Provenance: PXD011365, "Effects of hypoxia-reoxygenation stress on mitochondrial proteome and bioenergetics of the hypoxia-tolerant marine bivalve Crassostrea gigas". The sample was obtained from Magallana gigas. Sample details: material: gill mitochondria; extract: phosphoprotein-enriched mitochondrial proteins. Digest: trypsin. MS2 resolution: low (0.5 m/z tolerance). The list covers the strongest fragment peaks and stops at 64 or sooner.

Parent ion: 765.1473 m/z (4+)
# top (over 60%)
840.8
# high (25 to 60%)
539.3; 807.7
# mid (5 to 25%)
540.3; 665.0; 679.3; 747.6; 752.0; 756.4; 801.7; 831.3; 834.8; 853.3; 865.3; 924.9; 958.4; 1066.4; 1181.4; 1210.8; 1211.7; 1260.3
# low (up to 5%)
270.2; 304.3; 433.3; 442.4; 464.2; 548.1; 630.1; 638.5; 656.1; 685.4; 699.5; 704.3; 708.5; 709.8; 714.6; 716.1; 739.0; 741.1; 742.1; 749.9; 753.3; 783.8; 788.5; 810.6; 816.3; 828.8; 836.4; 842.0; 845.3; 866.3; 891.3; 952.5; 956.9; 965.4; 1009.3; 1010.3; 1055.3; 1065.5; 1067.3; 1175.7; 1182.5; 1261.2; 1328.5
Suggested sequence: GQTTLEYRPVIDTTLNKEC(cam)EAVPPAVR [0.99]
Modified residues: carbamidomethylation on C19
Chemical formula: C132H217N37O44S
Error: +0.0 ppm
Cleavages seen: 7 of 26
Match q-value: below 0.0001
Precursor neutral mass: 3056.560 Da
Order taken from the database: G1-Q2, T3-R8, P9-T14, N16-A21, P24-R27
Peak annotations: y4 (442.4); y5 (539.3); y12^2+ (685.4); y13^2+ (742.1); y19^2+ (1055.3); y25^3+ (958.4); b14^2+ (788.5); b21^2+ (1210.8); b21^3+ (807.7); b22^2+ (1260.3); b22^3+ (840.8); y5 13C (540.3)